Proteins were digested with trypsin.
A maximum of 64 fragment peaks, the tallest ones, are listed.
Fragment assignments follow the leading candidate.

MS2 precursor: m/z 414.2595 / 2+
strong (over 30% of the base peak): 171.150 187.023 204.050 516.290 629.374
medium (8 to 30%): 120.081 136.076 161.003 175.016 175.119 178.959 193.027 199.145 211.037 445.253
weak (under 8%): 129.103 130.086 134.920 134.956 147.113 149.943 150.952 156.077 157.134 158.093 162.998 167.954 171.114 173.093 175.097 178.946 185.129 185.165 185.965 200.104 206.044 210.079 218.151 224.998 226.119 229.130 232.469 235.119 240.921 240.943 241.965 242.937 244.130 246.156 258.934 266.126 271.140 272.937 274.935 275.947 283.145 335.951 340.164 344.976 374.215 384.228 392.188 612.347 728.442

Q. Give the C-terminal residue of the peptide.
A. Arginine, symbol R.

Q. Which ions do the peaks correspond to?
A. 158.093: y_1-NH3, 171.150: a_2, 175.119: y_1, 199.145: b_2, 229.130: y_2-NH3, 246.156: y_2, 271.140: int(AAQ), 374.215: y_3, 384.228: int(LAAQ), 445.253: y_4, 516.290: y_5, 612.347: y_6-NH3, 629.374: y_6, 728.442: y_7

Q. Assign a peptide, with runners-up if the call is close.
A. VVLAAQAR (confidence 99%)